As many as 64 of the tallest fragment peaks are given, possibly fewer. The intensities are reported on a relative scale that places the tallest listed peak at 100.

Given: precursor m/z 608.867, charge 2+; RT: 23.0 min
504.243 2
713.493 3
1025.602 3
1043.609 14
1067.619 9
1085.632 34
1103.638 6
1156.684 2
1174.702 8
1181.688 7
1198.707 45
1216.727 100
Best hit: KPYDLRRRL - tentative, 50%; alternatively LDQFQKLLVL - doubtful, 20%; alternatively something unlisted - doubtful, 30%
More than one peptide fits the precursor and some of the fragments.
Peak assignments (first sequence):
- b4+, 504.24
- y5+, 713.49
- b8-H2O+, 1067.62
- b8+, 1085.63
- parent+, 1216.73

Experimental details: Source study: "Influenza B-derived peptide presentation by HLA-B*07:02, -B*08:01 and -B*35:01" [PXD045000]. Source species: Homo sapiens. Recorded for this sample: strain: C1R.B*07:02; material: B-lymphoblastoid cells; genotype: transfected with HLA-B*07:02; treatment: uninfected; extract: HLA class I peptides immunopurified with W6/32 antibody; fraction: pool 3. The samples were not digested with a protease. Acquisition was done on Q Exactive.